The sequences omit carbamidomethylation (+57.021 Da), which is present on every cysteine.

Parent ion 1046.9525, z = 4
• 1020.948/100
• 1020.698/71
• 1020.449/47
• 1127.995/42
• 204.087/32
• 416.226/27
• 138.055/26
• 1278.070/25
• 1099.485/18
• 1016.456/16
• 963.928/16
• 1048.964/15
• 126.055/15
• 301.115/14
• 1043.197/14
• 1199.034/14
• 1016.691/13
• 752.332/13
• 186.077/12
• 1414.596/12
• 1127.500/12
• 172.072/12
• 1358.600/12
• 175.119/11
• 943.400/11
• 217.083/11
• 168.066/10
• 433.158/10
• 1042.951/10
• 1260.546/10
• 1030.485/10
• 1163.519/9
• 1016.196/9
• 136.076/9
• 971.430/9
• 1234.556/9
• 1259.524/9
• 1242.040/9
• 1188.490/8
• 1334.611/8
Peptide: STDEPSVEDEVAVSEENNPSEDGSETNGHIEEEQVPSGR
Match confidence: 60%
Other contenders: something unlisted, probability 40%
Neutral mass: 4183.781 Da
Assignments:
- 175.119: y1
- 416.226: y4
- 433.158: b4
- 1030.485: y9
- 1127.500: y21(2+)
- 1188.490: b11
- 1259.524: b12
- 1358.600: b13

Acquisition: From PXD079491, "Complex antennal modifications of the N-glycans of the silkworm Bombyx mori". In terms of species, the sample is from Bombyx mori. The study characterises the N-glycome and N-glycoproteome of the silkworm Bombyx mori larvae and pupae, including virus-susceptible and virus-resistant strains, and finds glucuronylated and phosphorylcholine-modified glycans. The deposited run is a HILIC-enriched tryptic glycopeptide sample used to identify which proteins carry these glycans. The sample: extract: HILIC glycopeptide enrichment, trypsin in-solution digest. The digesting enzyme was trypsin. The mass spectrometer used was Q Exactive HF, with HCD as the fragmentation method.